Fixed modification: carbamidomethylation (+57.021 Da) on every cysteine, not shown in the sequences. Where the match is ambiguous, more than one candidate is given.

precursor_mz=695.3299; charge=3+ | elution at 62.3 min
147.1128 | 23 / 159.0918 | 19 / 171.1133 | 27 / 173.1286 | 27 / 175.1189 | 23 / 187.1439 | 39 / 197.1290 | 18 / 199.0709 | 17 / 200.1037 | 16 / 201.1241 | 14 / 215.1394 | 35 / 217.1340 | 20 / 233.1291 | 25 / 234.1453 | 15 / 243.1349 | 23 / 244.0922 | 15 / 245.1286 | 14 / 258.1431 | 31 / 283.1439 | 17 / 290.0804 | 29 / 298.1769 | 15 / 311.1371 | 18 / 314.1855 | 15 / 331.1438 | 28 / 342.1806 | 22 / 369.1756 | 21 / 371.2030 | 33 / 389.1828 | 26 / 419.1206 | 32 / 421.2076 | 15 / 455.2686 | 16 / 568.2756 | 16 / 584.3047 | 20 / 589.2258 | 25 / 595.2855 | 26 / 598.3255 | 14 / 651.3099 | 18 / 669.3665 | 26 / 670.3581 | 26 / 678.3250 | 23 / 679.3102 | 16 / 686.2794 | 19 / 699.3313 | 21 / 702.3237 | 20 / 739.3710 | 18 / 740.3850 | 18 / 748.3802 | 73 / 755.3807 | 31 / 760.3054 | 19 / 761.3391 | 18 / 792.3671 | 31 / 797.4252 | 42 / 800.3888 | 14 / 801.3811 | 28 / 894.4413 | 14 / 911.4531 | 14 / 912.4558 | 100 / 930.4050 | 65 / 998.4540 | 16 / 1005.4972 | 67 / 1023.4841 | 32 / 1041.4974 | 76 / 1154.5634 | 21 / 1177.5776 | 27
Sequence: VACEEPPFIEN[Deamidated]GAANLHSK, 0.99
Modifications: deamidation on N11
Calculated mass: 2082.9681 Da
Mass error: -0.1 ppm
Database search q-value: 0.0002
Taxon: Homo sapiens
Observed mass: 2082.968 Da
Stretches of unproven order: V1-A2, P7-F8, G12-A13, N15-L16
Labelled peaks: 147.1128 (y1), 171.1133 (b2), 200.1037 (int GAA), 234.1453 (y2), 244.0922 (int N[Deamidated]GA), 331.1438 (b3), 342.1806 (int PPF), 371.2030 (y3), 419.1206 (int CEE), 455.2686 (int PPFI), 584.3047 (int PPFIE), 589.2258 (b5), 598.3255 (y5), 669.3665 (y6), 686.2794 (b6), 699.3313 (int PPFIEN[Deamidated]), 739.3710 (y14-H2O(2+)), 748.3802 (y14(2+)), 797.4252 (y8), 894.4413 (y9-H2O), 912.4558 (y9), 930.4050 (b8), 1023.4841 (y10-H2O), 1041.4974 (y10), 1154.5634 (y11)

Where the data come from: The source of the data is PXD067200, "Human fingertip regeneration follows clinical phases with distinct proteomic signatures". Organism: Homo sapiens. The proteins had been digested by trypsin. The mass spectrometer was Q Exactive HF.